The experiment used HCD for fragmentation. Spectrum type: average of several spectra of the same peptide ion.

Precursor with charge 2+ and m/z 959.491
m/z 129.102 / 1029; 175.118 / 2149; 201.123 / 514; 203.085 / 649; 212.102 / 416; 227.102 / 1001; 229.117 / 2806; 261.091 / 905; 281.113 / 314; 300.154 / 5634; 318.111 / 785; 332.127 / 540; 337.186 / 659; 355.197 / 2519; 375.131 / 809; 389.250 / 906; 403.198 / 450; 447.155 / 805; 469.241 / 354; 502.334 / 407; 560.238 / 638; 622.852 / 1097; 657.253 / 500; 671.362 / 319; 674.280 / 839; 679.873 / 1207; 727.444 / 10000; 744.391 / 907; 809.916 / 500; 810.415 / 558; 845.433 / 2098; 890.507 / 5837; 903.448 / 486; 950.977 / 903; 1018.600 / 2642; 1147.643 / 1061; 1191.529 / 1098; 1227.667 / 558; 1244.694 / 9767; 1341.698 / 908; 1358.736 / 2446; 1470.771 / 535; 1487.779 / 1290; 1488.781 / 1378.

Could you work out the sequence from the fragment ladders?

The neutral mass of the precursor (m/z 959.491, 2+) is 1916.967 Da.

y ladder from the C-terminus, baseline water + proton = 19.018:
y1 175.118: +156.100 = R
y3 389.250: +214.132 = a gap that fits L/I + T (order open)
y4 502.334: +113.084 = L/I
y6 727.444: +225.110 = a gap that fits P + Q (order open)
y7 890.507: +163.063 = Y
y8 1018.600: +128.093 = K
y9 1147.643: +129.043 = E
y10 1244.694: +97.051 = P
y11 1358.736: +114.042 = N
y12 1487.779: +129.043 = E
Taking the last y ion from MH+ leaves 430.20 = a gap, not read here

b series (read from the N-terminus; start 1.007, a proton):
b2 229.117: +228.110 = a gap that fits D + L/I, or E + V, or M + P (order open)
b3 300.154: +71.037 = A
b5 560.238: +260.084 = a gap that fits E + M (order open)
b6 674.280: +114.042 = N
b? 1191.529: +517.249 = a gap, not read here

The complement of y 1487.779 lies 131.05 from b 300.154: M

Together the steps give [228.110 Da]AMENPEKY[225.110 Da]L[214.132 Da]R, with each open stretch written as its mass. L = Leu or Ile.

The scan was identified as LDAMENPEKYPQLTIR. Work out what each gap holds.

LD weighs 228.111, for the gap of 228.110.
PQ weighs 225.111, for the gap of 225.110.
TI weighs 214.132, for the gap of 214.132.
Peptide mass: 1916.967 Da (calculated).

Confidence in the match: 99%
Peak labels: 727.44 is y6 | 1244.69 is y10 | 890.51 is y7 | 300.15 is b3 | 229.12 is b2 | 1018.60 is y8 | 355.20 is internal PEK | 1358.74 is y11 | 175.12 is y1 | 845.43 is y14++ | 1488.78 is y12 isotope | 1487.78 is y12 | 679.87 is y11++ | 1191.53 is b10 | 622.85 is y10++ | 1147.64 is y9 | 227.10 is internal PE | 744.39 is y12++ | 389.25 is y3 | 261.09 is internal ME | 950.98 is prec-NH3++ | 674.28 is b6 | 375.13 is internal MEN | 447.16 is internal DAME | 318.11 is internal DAM | 337.19 is internal PEK-H2O | 203.09 is internal AM | 560.24 is b5 | 810.42 is y13++ isotope | 1227.67 is y10-NH3 | 332.13 is internal AME | 201.12 is a2 | 657.25 is b6-NH3 | 809.92 is y13++ | 212.10 is internal NP | 502.33 is y4 | 469.24 is internal NPEK | 671.36 is y11-NH3++